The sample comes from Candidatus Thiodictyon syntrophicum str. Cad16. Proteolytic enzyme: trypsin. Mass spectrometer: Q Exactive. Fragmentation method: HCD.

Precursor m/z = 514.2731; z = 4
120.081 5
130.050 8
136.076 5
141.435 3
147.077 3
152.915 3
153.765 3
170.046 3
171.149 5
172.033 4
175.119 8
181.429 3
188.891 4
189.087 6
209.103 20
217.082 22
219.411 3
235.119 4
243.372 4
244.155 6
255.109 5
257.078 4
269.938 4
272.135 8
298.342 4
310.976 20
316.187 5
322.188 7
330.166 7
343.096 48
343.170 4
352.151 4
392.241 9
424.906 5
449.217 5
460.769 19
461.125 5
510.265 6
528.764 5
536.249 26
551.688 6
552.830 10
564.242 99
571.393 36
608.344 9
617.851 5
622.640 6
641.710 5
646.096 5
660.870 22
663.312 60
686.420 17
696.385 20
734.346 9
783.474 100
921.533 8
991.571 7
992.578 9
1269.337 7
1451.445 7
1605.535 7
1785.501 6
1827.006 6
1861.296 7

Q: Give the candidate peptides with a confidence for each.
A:
1. DRYEVASEIAHPDAILVR	99%

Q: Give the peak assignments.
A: 136.076 (Imm-Y); 175.119 (y1); 189.087 (internal SE-CO); 209.103 (internal AH); 217.082 (internal SE); 235.119 (internal HP); 255.109 (b2-NH3); 272.135 (b2); 322.188 (internal IAH); 330.166 (internal SEI); 392.241 (y7(2+)); 449.217 (internal RYE); 460.769 (y8(2+)); 536.249 (a4); 552.830 (y10(2+)); 564.242 (b4); 571.393 (y5); 608.344 (y11-H2O(2+)); 660.870 (y12(2+)); 663.312 (b5); 686.420 (y6); 696.385 (y13(2+)); 734.346 (b6); 783.474 (y7); 991.571 (y9)